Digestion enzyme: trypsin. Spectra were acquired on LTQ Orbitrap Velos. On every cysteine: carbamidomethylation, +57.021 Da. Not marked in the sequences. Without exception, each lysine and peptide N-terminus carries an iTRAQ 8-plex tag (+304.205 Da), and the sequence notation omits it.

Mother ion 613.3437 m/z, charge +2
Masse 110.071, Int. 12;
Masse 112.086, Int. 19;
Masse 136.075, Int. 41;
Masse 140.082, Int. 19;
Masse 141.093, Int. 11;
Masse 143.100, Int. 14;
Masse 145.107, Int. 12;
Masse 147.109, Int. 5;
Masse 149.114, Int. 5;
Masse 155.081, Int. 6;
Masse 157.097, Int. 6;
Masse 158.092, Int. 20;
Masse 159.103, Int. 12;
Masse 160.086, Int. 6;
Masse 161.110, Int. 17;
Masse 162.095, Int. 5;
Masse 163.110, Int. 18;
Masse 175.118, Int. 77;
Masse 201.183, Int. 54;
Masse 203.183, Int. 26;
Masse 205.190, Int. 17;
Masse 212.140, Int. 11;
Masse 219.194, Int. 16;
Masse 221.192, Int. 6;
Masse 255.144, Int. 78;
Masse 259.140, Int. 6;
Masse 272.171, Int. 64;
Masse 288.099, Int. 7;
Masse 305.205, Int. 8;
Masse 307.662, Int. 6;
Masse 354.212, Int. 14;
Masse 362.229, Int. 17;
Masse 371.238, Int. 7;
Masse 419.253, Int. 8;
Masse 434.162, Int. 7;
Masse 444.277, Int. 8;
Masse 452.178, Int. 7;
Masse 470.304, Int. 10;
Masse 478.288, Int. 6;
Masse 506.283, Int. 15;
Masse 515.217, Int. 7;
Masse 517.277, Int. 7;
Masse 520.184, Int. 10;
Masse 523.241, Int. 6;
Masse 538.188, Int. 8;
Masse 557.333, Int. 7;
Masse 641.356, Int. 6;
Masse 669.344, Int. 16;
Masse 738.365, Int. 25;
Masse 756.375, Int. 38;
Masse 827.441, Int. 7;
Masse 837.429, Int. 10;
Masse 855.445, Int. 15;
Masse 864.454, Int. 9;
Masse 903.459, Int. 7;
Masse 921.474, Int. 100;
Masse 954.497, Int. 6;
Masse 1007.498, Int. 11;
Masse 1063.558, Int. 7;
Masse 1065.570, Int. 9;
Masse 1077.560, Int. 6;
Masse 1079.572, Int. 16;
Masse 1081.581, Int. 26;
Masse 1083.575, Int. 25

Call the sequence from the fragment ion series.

The 2+ precursor ion, m/z 613.3437, has neutral mass 1224.673 Da.

From a start of water plus a proton (19.018), the y ions read from the C-terminal end:
y1 175.118: +156.100 = R
y2 272.171: +97.053 = P
y3 371.238: +99.067 = V
y4 470.304: +99.066 = V
y5 557.333: +87.029 = S
y(n) 864.454: +307.121 = a stretch of undetermined residues
MH+ minus the last y ion: 361.23 = G with the terminal +304.21

b series, reading in from the N-terminus, initial value a proton (1.007):
b1 362.229: +361.222 = G with the terminal +304.21
b2 419.253: +57.024 = G
b3 506.283: +87.030 = S
b4 669.344: +163.061 = Y
b5 756.375: +87.031 = S
b6 855.445: +99.070 = V
b7 954.497: +99.052 = V
Taking water and the last b ion from MH+ leaves 253.17 = tentatively P + R, order unknown

Peptide matched to the spectrum: GGSYSVVPR, computed mass 1224.677 Da.

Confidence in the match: 0.99
Ion assignments: immonium R-NH3 at 112.086, immonium Y at 136.075, y1-NH3 at 158.092, y1 at 175.118, y2-NH3 at 255.144, y2 at 272.171, y3-NH3 at 354.212, b1 at 362.229, y3 at 371.238, b2 at 419.253, y4 at 470.304, a3 at 478.288, b3 at 506.283, y5 at 557.333, b4 at 669.344, b5-H2O at 738.365, b5 at 756.375, b6-H2O at 837.429, b6 at 855.445, y8 at 864.454, b7 at 954.497